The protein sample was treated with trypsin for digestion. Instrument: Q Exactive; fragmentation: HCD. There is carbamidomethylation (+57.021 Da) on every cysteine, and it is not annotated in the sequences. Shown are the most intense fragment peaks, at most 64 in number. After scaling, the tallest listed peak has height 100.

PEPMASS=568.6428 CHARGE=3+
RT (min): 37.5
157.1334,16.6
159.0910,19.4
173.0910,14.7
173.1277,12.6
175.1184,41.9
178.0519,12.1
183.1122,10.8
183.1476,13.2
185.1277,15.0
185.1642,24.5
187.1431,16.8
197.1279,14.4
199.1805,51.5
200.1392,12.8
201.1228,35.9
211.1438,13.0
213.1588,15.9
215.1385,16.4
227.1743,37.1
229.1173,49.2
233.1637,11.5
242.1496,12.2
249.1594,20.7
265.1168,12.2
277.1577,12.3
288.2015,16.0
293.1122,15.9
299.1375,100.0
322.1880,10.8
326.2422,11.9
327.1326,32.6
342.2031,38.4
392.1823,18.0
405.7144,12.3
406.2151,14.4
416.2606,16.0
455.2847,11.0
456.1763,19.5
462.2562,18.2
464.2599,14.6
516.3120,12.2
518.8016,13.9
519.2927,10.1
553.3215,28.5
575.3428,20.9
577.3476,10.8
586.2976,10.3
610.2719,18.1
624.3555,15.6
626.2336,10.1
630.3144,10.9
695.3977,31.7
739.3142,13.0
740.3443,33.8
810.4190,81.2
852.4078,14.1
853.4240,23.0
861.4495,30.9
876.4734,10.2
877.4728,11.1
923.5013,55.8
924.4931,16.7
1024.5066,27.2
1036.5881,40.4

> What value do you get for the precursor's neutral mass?
1702.907 Da, found by subtracting 1.00728 from the m/z and multiplying the difference by 3.

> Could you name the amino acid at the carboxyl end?
The residue is arginine (R).

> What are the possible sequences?
1) YYEVILIDAAHAAVR | 0.99

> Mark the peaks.
299.1375 = a2, 810.4190 = y8, 923.5013 = y9, 175.1184 = y1, 1036.5881 = y10, 342.2031 = int EVI, 327.1326 = b2, 695.3977 = y7, 553.3215 = y5, 575.3428 = y11 2+, 456.1763 = b3, 462.2562 = y9 2+, 392.1823 = int YEV, 416.2606 = y4, 624.3555 = y6, 518.8016 = y10 2+, 405.7144 = y8 2+, 242.1496 = int AAV, 326.2422 = int VIL, 877.4728 = b7-H2O isotope, 455.2847 = int EVIL, 876.4734 = b7-H2O

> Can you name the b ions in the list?
b2 and b3.

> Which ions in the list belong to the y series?
y1, y4, y5, y6, y7, y8, y9, y10 and y11.